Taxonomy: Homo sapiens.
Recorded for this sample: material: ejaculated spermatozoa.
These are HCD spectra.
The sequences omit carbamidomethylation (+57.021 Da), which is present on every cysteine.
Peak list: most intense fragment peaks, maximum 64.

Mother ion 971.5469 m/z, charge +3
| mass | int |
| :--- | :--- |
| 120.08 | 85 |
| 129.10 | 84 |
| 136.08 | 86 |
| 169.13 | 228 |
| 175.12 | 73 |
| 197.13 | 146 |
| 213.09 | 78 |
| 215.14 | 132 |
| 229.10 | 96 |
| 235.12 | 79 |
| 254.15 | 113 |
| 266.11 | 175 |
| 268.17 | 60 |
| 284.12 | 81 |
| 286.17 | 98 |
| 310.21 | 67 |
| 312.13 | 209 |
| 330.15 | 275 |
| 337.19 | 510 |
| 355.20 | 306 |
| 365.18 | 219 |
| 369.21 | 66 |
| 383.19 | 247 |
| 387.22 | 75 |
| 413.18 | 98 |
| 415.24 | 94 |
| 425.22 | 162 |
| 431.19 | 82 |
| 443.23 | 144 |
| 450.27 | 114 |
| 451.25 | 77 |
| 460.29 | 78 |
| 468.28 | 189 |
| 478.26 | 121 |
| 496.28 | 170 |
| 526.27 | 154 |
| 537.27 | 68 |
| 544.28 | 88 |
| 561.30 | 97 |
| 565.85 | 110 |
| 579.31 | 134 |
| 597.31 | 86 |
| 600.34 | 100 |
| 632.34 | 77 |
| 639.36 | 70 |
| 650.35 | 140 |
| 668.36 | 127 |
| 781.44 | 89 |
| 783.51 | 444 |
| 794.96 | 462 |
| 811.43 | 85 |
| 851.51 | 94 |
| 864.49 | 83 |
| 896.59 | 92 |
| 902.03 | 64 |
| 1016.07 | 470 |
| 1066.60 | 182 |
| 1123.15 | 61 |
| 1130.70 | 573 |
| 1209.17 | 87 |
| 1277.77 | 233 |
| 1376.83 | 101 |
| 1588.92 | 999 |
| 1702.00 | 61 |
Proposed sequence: EGPVITALTPMTIPDVFPHLPLIAITR
How sure: 99%
Next best: none
Mods: none; Calculated monoisotopic mass: 2911.6245 Da; Error: -1.9 ppm; Share of listed intensity explained: 78%; Cleavages seen: 17 of 26; Source protein: Lon protease homolog, mitochondrial (LONP1, P36776); Location: 105-131; Organism: Homo sapiens; Order taken from the database: E1-P3, P10-M11, P14-D15, P18-H19, P21-I23, A24-T26
Annotated peaks:
120.08	immonium F
169.13	internal PV-CO
175.12	y1
197.13	internal PV
213.09	internal PD
215.14	internal IT
229.10	internal PM
235.12	internal PH
254.15	internal GPV
266.11	b3-H2O
268.17	internal ITA-H2O
284.12	b3
286.17	internal ITA
310.21	internal PVI
330.15	internal TPM
355.20	a4
365.18	b4-H2O
383.19	b4
387.22	internal TALT
443.23	internal LTPM
460.29	y4
468.28	a5
478.26	b5-H2O
496.28	b5
565.85	y10^2
579.31	b6-H2O
597.31	b6
650.35	b7-H2O
668.36	b7
781.44	b8
783.51	y7
794.96	y14^2
851.51	y15^2
864.49	b9-H2O
896.59	y8
902.03	y16^2
1016.07	y18^2
1066.60	y19^2
1123.15	y20^2
1130.70	y10
1209.17	y22^2
1277.77	y11
1376.83	y12
1588.92	y14
1702.00	y15